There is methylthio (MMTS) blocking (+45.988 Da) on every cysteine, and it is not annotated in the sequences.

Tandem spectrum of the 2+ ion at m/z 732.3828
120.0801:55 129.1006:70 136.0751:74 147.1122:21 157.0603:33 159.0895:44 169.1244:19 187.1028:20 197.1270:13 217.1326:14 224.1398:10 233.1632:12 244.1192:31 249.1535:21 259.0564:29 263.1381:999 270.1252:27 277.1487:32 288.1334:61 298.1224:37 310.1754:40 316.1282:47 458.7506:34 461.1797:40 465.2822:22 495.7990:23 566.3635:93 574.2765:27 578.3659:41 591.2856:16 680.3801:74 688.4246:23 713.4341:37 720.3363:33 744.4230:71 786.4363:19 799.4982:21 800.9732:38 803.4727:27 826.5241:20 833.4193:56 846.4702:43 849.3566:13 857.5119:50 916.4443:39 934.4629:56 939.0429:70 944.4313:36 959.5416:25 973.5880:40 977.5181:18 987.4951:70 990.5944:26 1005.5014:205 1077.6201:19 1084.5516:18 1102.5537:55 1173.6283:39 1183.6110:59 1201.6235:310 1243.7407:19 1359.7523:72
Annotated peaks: 263.1381: y2 +PF, 744.4230: y7, 591.2856: b4, 720.3363: b5 +E, 833.4193: b6 +L, 934.4629: b7 +T, 1005.5014: b8 +A, 1102.5537: b9 +P, 1201.6235: b10 +V, 916.4443: b7-H2O, 987.4951: b8-H2O, 1084.5516: b9-H2O, 1183.6110: b10-H2O, 1173.6283: a10, 197.1270: internal PV, 288.1334: internal EW-CO, 316.1282: internal EW, 120.0801: immonium F, 159.0895: immonium W
Best match: KEWFELTAPVPF (99%)
PTMs: none | Precursor mass error: +1.0 ppm | Bond coverage: 7 of 11 | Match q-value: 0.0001 | Measured neutral mass: 1462.751 Da | Specificity: one end was not made by the enzyme | Stretches of unproven order: K1-F4, P11-F12

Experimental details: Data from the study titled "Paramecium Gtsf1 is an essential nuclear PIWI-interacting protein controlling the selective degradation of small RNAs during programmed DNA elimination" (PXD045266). Taxonomy: Paramecium triaurelia. The sample: strain: 51; material: whole cells; time: about 1.5 h before onset of autogamy; extract: anti-FLAG immunoprecipitation. Enzymatic digestion was performed using trypsin. Spectra were acquired on LTQ Orbitrap Elite.